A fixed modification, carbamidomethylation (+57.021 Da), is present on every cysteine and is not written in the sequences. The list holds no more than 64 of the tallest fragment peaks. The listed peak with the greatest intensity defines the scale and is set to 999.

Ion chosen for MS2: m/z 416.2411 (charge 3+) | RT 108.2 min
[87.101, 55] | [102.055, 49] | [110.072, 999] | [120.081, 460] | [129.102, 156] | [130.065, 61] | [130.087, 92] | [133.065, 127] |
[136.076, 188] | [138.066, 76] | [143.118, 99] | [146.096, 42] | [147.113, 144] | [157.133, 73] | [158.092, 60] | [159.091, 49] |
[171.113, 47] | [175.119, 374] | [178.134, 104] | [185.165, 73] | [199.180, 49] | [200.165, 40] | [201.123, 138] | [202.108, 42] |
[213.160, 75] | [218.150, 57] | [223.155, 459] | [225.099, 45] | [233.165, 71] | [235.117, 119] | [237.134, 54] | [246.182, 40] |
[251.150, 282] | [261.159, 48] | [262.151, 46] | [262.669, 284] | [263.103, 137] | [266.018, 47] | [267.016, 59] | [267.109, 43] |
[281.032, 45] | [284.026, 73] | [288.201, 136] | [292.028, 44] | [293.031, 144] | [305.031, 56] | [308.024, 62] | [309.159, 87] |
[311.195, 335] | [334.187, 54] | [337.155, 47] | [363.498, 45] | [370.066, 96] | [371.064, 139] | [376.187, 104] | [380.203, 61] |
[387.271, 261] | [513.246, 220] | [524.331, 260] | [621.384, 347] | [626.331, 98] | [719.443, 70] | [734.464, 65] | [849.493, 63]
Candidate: HIFDLPHVLR
Confidence in the match: secure
Modified residues: none
Error: +2.6 ppm
Intensity explained: 65%
Bonds covered: 8 of 9
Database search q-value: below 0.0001
Taxon: Caenorhabditis elegans
Precursor neutral mass: 1245.701 Da
Fragment matches: y1 +R at 175.119 | y2 +L at 288.201 | y3 +V at 387.271 | y4 +H at 524.331 | y4 2+ at 262.669 | y5 +P at 621.384 | y5 2+ at 311.195 | y6 +L at 734.464 | y7 +D at 849.493 | b2 +HI at 251.150 | b4 +FD at 513.246 | b5 +L at 626.331 | y1-NH3 at 158.092 | a2 at 223.155 | internal VL-CO at 185.165 | internal VL at 213.160 | internal IF-CO at 233.165 | internal PH at 235.117 | internal HV at 237.134 | internal IF at 261.159 | internal FD at 263.103 | internal PHV at 334.187 | internal IFD at 376.187 | H immonium at 110.072 | F immonium at 120.081

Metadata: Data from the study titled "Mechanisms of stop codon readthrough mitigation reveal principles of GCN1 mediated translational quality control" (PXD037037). Organisms in this study: Caenorhabditis elegans and Homo sapiens. enzyme=trypsin. Acquisition details: instrument Q Exactive HF, fragmentation HCD.